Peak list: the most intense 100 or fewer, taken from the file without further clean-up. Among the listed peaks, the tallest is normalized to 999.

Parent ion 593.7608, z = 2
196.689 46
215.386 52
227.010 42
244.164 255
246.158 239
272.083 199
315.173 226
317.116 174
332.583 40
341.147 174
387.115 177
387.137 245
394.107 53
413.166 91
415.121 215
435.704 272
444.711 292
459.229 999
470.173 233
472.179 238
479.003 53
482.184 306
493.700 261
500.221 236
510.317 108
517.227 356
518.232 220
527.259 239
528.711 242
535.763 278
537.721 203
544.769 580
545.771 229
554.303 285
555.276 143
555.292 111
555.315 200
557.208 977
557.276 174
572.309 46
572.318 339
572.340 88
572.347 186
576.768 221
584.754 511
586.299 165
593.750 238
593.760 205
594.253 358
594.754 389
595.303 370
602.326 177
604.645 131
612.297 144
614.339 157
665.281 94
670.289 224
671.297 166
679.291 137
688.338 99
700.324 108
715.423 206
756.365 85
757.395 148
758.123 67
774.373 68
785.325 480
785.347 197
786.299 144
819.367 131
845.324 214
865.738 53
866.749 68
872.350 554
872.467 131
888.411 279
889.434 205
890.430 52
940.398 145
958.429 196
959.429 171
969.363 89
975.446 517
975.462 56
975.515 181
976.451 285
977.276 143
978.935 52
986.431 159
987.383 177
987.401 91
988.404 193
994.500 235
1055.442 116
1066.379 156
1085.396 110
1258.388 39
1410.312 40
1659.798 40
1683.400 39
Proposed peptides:
1) ISNSDLSGS[+79.9663]AR, probability 70%
2) ISNSDLS[+79.9663]GSAR, probability 30%
Protein match: Homeobox protein cut-like 1 (CUX1, P39880)
Location: 401-411
Taxon: Homo sapiens
Measured neutral mass: 1185.507 Da
Marked peaks for the first candidate: 459.229 y(5)-98, 557.208 y(5), 544.769 p-98^2+, 872.350 y(8), 975.446 y(10)-98, 584.754 p-18^2+, 785.325 y(7), 517.227 b(5), 572.318 y(6)-98, 444.711 y(9)-98^2+, 976.451 y(10)-98 M+1, 888.411 y(9)-98, 493.700 y(9)^2+, 528.711 y(10)-17^2+, 246.158 y(2), 470.173 y(4), 315.173 y(3)-98, 670.289 y(6), 518.232 b(5) M+1, 593.760 p^2+, 671.297 y(6) M+1, 612.297 b(6)-18, 700.324 b(7)-17, 969.363 y(9)-17, 756.365 b(8)-18, 774.373 b(8)

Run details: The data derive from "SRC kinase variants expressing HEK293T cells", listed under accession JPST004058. Sample origin: Homo sapiens. Recorded for this sample: strain: HEK293T; material: cell lysate; extract: TiO2 phosphopeptide enrichment; genotype: GFP only (control). The proteins had been digested by trypsin.